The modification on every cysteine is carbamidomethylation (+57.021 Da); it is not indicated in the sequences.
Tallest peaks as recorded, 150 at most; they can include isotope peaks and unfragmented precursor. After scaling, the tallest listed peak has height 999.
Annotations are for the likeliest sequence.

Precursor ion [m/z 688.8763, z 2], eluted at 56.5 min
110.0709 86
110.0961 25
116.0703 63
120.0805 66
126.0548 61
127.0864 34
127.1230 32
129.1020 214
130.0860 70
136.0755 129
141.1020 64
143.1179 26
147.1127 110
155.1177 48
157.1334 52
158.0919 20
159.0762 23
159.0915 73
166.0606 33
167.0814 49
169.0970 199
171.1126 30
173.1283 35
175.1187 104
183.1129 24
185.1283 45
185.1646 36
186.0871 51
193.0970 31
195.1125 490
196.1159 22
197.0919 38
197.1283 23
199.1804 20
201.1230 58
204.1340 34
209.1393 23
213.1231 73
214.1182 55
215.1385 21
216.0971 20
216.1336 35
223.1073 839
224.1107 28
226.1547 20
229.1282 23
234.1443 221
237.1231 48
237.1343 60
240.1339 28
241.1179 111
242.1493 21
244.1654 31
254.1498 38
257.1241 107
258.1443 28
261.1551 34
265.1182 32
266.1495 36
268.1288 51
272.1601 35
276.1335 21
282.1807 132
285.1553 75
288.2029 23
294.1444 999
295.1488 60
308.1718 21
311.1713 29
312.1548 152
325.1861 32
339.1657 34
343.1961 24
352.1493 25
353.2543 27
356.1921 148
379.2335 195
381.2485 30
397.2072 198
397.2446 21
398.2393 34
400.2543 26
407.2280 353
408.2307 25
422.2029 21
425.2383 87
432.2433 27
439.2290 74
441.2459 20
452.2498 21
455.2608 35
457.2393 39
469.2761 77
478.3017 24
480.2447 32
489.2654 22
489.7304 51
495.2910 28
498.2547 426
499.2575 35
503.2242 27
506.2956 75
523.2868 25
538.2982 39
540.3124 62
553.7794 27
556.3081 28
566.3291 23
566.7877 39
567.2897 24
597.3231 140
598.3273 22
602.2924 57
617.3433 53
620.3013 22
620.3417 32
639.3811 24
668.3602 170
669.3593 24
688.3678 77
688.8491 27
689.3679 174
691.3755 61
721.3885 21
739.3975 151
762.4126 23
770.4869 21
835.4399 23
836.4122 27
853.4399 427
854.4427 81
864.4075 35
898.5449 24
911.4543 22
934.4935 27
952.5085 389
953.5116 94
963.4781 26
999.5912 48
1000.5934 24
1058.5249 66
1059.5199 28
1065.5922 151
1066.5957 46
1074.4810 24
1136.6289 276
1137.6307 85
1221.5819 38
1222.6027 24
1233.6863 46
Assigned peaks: 294.1444 = b3-18; 223.1073 = b2-18; 853.4399 = y8; 498.2547 = y4; 952.5085 = y9; 407.2280 = b4-18; 1136.6289 = y11; 234.1443 = y2; 129.1020 = y1-18; 169.0970 = int. PA; 397.2072 = y3; 668.3602 = y6; 312.1548 = b3; 739.3975 = y7; 1065.5922 = y10; 356.1921 = int. VNAA; 597.3231 = y5; 282.1807 = int. PAL; 136.0755 = immonium Y; 241.1179 = b2; 147.1127 = y1; 257.1241 = int. NAA; 953.5116 = y9 13C; 425.2383 = b4; 1137.6307 = y11 13C; 854.4427 = y8 13C; 506.2956 = b5-18; 285.1553 = int. VNA; 213.1231 = a2; 130.0860 = y1-17; 141.1020 = int. PA-28; 116.0703 = a1; 691.3755 = b7-18; 295.1488 = b3-18 13C; 201.1230 = int. VT; 214.1182 = int. VN; 617.3433 = y12^2+; 157.1334 = int. AL-28; 186.0871 = int. NA; 237.1231 = int. TY-28; 1066.5957 = y10 13C; 1233.6863 = y12; 185.1283 = int. AL; 254.1498 = int. AVT-18; 173.1283 = int. VT-28; 499.2575 = y4 13C; 216.1336 = y2-18; 272.1601 = int. AVT; 398.2393 = int. ALVN; 620.3417 = b6-18; 265.1182 = int. TY; 480.2447 = y4-18; 381.2485 = int. PALV; 171.1126 = int. AV; 495.2910 = int. PALVN; 224.1107 = b2-18 13C; 836.4122 = y8-17; 934.4935 = y9-18; 143.1179 = int. AV-28; 408.2307 = b4-18 13C; 352.1493 = int. TYS; 343.1961 = int. AAVT; 669.3593 = y6 13C; 183.1129 = int. VT-18; 566.3291 = int. PALVNA; 762.4126 = b8-18; 598.3273 = y5 13C; 397.2446 = a4; 721.3885 = y7-18; 242.1493 = int. AAV; 158.0919 = int. NA-28
Leading candidate: (+42.01)-TPALVNAAVTYSK
Match probability: 99%
Mods: acetylation on the N-terminus | Formula: C62H101N15O20 | Monoisotopic mass: 1375.7347 Da | Mass error: +2.4 ppm | Intensity explained: 70% | Bond coverage: 12 of 12 | Protein: ATP synthase F(0) complex subunit g, mitochondrial (ATP5MG, O75964) | Observed mass: 1375.738 Da

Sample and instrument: Origin (species): Homo sapiens. The sample: clinical group: histologically normal; time: adult; material: heart; extract: SDS-PAGE gel protein fractionation; method: gel fractionation, LTQ Orbitrap Elite; fraction: 21. Digestion was done with trypsin. The spectra were recorded with HCD fragmentation.